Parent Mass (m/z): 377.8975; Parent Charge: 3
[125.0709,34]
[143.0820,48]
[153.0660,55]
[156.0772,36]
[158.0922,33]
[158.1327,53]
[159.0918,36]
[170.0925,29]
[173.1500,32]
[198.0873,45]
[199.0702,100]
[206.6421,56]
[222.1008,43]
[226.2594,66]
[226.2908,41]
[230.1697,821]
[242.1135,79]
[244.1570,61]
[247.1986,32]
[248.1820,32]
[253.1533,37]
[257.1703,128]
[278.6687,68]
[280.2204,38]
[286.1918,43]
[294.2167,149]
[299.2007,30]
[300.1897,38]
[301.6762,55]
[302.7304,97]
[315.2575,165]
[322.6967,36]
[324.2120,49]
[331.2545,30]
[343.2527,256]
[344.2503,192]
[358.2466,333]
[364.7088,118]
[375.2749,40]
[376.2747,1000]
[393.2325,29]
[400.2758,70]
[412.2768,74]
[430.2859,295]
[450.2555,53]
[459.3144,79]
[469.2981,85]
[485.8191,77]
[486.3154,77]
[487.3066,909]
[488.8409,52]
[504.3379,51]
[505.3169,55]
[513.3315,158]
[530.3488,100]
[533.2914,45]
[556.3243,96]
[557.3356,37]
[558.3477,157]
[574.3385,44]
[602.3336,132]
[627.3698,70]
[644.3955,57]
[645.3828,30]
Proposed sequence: (+229.16)-GLSDPGK(+229.16), 0.75
Neutral mass: 1130.671 Da
Identified fragments: 230.17 tag ion; 376.27 y1; 400.28 b2; 459.31 a3; 469.30 b3-H2O; 487.31 b3; 530.35 y3; 574.34 a4; 602.33 b4; 627.37 y4-H2O

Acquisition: Organism of origin: Homo sapiens. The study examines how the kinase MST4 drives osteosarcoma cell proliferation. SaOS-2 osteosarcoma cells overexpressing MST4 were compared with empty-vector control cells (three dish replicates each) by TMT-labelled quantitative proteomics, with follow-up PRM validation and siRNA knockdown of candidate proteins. Sample details: strain: SaOS-2; material: osteosarcoma cells; tmt mix: MST4 overexpression and empty vector control, three replicates each. The peptides result from digestion with trypsin. Instrument: Orbitrap Fusion; fragmentation: HCD.